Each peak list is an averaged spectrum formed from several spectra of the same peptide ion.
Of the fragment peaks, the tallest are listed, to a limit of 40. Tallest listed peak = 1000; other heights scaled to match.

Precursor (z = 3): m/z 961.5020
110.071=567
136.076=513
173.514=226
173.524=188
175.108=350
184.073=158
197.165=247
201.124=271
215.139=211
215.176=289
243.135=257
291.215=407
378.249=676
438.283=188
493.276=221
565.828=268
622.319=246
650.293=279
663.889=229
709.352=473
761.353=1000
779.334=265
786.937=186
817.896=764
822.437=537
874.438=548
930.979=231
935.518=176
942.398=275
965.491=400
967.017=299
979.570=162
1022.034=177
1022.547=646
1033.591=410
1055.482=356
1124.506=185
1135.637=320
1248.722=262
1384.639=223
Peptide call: [iTRAQ4plex]-EFNDEYISIEHLLLSIISEDSK[iTRAQ4plex]
Conf.: 0.99
PTMs: an iTRAQ 4-plex tag on the N-terminus and an iTRAQ 4-plex tag on K22
Chemical formula: C124[13C]6H204N28[15N]2O43
Cleavages seen: 16 of 21
Identified fragments: y1+ (291.215), y2+ (378.249), y3+ (493.276), y4+ (622.319), y5+ (709.352), y6+ (822.437), y7+ (935.518), y8+ (1022.547), y9+ (1135.637), y10+ (1248.722), b4+ (650.293), b5+ (779.334), b6+ (942.398), b7+ (1055.482), b10+ (1384.639), b11++ (761.353), b12++ (817.896), b13++ (874.438), b14++ (930.979), b8-H2O+ (1124.506), b15-H2O++ (965.491), b16-H2O++ (1022.034), int. IS (201.124), int. IE-CO (215.139), int. IE (243.135), imm H (110.071), imm Y (136.076)

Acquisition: The sample was obtained from Plasmodium falciparum. The spectra were recorded with HCD fragmentation.